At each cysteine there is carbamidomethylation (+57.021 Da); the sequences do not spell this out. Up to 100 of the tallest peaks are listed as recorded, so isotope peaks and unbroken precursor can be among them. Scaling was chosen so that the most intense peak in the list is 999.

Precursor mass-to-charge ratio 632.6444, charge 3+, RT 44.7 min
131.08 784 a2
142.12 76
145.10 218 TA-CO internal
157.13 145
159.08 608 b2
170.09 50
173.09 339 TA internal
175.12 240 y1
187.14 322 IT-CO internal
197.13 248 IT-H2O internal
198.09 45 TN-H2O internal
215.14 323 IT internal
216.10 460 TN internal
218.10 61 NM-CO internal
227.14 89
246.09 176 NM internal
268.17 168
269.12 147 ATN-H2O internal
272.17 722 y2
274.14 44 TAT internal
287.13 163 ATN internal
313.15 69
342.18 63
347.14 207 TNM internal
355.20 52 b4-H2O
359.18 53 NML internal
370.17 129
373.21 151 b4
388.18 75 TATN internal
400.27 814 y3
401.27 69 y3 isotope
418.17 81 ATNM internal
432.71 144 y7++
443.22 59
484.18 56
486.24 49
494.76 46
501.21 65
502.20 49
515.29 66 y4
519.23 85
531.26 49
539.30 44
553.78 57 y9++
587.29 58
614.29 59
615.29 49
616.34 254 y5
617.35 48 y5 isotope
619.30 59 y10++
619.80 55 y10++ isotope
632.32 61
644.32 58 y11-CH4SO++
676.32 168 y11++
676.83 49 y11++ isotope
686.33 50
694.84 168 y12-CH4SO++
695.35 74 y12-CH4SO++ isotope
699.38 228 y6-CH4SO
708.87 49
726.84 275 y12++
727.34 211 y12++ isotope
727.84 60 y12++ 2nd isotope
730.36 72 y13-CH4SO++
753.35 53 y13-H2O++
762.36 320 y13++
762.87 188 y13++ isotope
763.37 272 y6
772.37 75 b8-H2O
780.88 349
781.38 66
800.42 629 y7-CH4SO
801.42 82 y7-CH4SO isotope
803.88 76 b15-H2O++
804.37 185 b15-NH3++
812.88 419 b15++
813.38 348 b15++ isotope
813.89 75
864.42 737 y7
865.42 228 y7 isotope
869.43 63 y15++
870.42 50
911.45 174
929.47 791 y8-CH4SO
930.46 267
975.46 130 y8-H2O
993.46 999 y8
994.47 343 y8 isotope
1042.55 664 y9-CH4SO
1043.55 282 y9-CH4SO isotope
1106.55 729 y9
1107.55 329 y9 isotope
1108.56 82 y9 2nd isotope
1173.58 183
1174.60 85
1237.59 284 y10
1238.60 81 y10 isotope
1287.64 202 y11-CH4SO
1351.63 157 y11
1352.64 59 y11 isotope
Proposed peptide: SAITATNMLETM(+15.99)TDKPR
ID confidence: very high
Other candidates: none
Mods: oxidation on M12
Intensity explained: 86%
Bonds covered: 14 of 16
From protein: Pyruvate kinase (pyk, A0AAX1K3G1)
Position in protein: 301-317
Organism: Streptococcus mutans
Precursor neutral mass: 1894.911 Da

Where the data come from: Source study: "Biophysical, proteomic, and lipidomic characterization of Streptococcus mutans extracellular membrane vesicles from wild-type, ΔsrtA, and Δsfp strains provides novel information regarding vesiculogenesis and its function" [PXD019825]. The material is from Streptococcus mutans serotype C. Conditions of this sample: material: cytoplasmic membrane; medium: Terleckyj defined medium; genotype: srtA deletion. Cleavage enzyme: trypsin. Spectra were acquired on Q Exactive HF.